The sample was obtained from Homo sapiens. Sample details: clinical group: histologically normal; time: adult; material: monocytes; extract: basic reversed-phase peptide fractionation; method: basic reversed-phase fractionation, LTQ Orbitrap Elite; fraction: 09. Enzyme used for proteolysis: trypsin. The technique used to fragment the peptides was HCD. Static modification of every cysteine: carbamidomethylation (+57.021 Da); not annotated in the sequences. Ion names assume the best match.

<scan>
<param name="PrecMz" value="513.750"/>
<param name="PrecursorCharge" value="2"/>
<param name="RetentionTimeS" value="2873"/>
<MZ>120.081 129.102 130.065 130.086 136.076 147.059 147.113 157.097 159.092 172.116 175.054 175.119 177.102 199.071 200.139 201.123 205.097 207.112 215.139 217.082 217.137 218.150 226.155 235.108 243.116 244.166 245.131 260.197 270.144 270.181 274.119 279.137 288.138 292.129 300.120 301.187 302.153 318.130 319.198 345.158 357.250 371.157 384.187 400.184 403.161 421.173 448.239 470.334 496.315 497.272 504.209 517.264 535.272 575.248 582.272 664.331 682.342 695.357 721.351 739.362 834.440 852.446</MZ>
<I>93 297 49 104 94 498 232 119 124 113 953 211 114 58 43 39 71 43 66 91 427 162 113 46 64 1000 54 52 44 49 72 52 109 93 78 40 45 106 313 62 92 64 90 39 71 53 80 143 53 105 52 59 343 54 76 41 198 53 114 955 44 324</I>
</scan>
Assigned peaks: y1 +K 147.113, y2 +A 218.150, y3 +T 319.198, y4 +E 448.239, y5 +S 535.272, y6 +F 682.342, y7 +G 739.362, y8 +I 852.446, b1 +[Carbamyl]-M 175.054, b2 +I 288.138, b3 +G 345.158, y1-H2O 129.102, y1-NH3 130.086, y2-H2O 200.139, y2-NH3 201.123, y3-H2O 301.187, y5-H2O 517.264, y6-H2O 664.331, y7-H2O 721.351, y8-H2O 834.440, a1 147.059, internal GF-CO 177.102, internal SE-H2O 199.071, internal GF 205.097, internal FS-CO 207.112, internal SE 217.082, internal FS 235.108, internal GFS-H2O 274.119, internal GFS 292.129, internal SET-H2O 300.120, internal SET 318.130, internal GFSE 421.173, F immonium 120.081
Peptide call: [Carbamyl]-MIGFSETAK
Match confidence: 99%
Modified residues: carbamylation on the N-terminus | Elemental formula: C44H71N11O15S | From protein: Vesicle-fusing ATPase (NSF, P46459) | Location: 573-581 | Taxon: Homo sapiens | Measured neutral mass: 1025.485 Da | Order not fixed by the main ion series: none